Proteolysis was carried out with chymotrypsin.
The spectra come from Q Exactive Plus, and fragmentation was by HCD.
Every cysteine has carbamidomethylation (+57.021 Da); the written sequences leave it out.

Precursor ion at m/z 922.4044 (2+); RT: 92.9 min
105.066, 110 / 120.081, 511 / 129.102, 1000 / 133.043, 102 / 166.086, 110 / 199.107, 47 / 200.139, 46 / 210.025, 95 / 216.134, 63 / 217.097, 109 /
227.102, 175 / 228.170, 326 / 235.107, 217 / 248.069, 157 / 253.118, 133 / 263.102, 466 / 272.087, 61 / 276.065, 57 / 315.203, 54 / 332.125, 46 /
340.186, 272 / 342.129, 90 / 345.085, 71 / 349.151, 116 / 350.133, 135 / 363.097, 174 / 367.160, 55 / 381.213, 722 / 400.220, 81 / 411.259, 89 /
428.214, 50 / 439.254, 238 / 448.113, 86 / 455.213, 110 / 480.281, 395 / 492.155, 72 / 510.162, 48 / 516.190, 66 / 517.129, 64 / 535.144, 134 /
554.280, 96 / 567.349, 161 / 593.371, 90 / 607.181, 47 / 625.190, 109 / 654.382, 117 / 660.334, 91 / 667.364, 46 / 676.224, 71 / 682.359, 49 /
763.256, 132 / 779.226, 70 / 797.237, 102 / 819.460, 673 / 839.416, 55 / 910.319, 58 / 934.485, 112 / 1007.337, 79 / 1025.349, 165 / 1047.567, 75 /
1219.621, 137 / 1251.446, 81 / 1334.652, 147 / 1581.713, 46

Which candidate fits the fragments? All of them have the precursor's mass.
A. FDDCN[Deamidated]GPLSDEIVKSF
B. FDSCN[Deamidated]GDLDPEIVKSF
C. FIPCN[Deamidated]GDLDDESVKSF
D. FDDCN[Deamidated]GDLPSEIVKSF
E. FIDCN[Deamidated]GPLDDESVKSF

It is B, FDSCN[Deamidated]GDLDPEIVKSF. Matched fragment ions of the b and y series: 8 for A, 19 for B, 4 for C, 8 for D and 4 for E.

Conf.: 99%
Fragment assignments:
- 120.081: imm F
- 133.043: imm C(cam)
- 166.086: y1
- 199.107: int(PE-CO)
- 216.134: int(KS)
- 227.102: int(PE)
- 228.170: int(VK)
- 235.107: a2
- 248.069: int(SC)
- 253.118: y2
- 263.102: b2
- 276.065: int(CN[Deamidated])
- 315.203: int(VKS)
- 332.125: b3-H2O
- 340.186: int(PEI)
- 342.129: int(DPE)
- 345.085: int(DSC-H2O)
- 350.133: b3
- 363.097: int(DSC)
- 381.213: y3
- 439.254: int(PEIV)
- 448.113: int(CN[Deamidated]GD)
- 455.213: int(LDPE)
- 480.281: y4
- 492.155: b4-H2O
- 510.162: b4
- 567.349: int(PEIVK)
- 593.371: y5
- 607.181: b5-H2O
- 625.190: b5
- 654.382: int(PEIVKS)
- 779.226: b7-H2O
- 797.237: b7
- 819.460: y7
- 910.319: b8
- 934.485: y8
- 1007.337: b9-H2O
- 1025.349: b9
- 1047.567: y9
- 1219.621: y11
- 1251.446: b11
- 1334.652: y12
- 1581.713: y14